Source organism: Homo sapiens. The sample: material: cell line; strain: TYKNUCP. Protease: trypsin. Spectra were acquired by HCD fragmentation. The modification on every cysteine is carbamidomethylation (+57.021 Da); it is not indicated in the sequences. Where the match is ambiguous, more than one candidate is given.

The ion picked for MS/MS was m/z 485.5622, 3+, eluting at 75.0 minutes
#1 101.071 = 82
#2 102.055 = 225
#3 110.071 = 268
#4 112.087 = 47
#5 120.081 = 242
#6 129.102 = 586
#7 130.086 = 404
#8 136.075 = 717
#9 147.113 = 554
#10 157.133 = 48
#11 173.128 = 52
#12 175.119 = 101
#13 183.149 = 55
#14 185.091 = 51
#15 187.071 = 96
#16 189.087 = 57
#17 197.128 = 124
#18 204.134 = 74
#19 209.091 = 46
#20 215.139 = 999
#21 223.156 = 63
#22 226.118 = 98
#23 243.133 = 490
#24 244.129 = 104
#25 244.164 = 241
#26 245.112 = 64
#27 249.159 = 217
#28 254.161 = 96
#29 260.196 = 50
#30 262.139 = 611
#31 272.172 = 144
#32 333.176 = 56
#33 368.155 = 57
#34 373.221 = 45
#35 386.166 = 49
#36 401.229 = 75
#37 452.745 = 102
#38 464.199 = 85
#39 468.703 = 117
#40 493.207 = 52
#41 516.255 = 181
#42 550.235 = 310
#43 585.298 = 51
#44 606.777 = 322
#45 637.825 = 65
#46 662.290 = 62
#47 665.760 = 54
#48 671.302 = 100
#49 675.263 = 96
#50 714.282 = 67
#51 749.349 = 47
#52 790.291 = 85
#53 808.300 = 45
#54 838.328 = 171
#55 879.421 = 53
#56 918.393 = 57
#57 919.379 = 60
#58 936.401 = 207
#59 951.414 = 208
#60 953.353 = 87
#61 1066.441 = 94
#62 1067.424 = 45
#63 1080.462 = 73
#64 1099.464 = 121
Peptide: LELYSNRDSDDK
Est. probability: 0.99
Calculated monoisotopic mass: 1453.6685 Da
Matched intensity: 61%
Backbone bonds with an ion: 8 of 11
Taxon: Homo sapiens
Residues the ladder does not order: S5-D8
Fragment assignments:
#1 101.071 = 82 ?
#2 102.055 = 225 imm. E
#3 110.071 = 268 ?
#4 112.087 = 47 imm. R-NH3
#5 120.081 = 242 ?
#6 129.102 = 586 y1-H2O
#7 130.086 = 404 y1-NH3
#8 136.075 = 717 imm. Y
#9 147.113 = 554 y1
#10 157.133 = 48 ?
#11 173.128 = 52 ?
#12 175.119 = 101 ?
#13 183.149 = 55 ?
#14 185.091 = 51 ?
#15 187.071 = 96 ?
#16 189.087 = 57 y3^2
#17 197.128 = 124 ?
#18 204.134 = 74 ?
#19 209.091 = 46 ?
#20 215.139 = 999 a2
#21 223.156 = 63 ?
#22 226.118 = 98 ?
#23 243.133 = 490 b2
#24 244.129 = 104 y2-H2O
#25 244.164 = 241 ?
#26 245.112 = 64 y2-NH3
#27 249.159 = 217 ?
#28 254.161 = 96 ?
#29 260.196 = 50 ?
#30 262.139 = 611 y2
#31 272.172 = 144 ?
#32 333.176 = 56 ?
#33 368.155 = 57 ?
#34 373.221 = 45 ?
#35 386.166 = 49 ?
#36 401.229 = 75 ?
#37 452.745 = 102 ?
#38 464.199 = 85 y4
#39 468.703 = 117 y8^2
#40 493.207 = 52 ?
#41 516.255 = 181 ?
#42 550.235 = 310 y9^2
#43 585.298 = 51 ?
#44 606.777 = 322 y10^2
#45 637.825 = 65 ?
#46 662.290 = 62 y11-H2O^2
#47 665.760 = 54 ?
#48 671.302 = 100 y11^2
#49 675.263 = 96 ?
#50 714.282 = 67 ?
#51 749.349 = 47 ?
#52 790.291 = 85 ?
#53 808.300 = 45 ?
#54 838.328 = 171 ?
#55 879.421 = 53 ?
#56 918.393 = 57 y8-H2O
#57 919.379 = 60 y8-NH3
#58 936.401 = 207 y8
#59 951.414 = 208 ?
#60 953.353 = 87 ?
#61 1066.441 = 94 ?
#62 1067.424 = 45 ?
#63 1080.462 = 73 ?
#64 1099.464 = 121 y9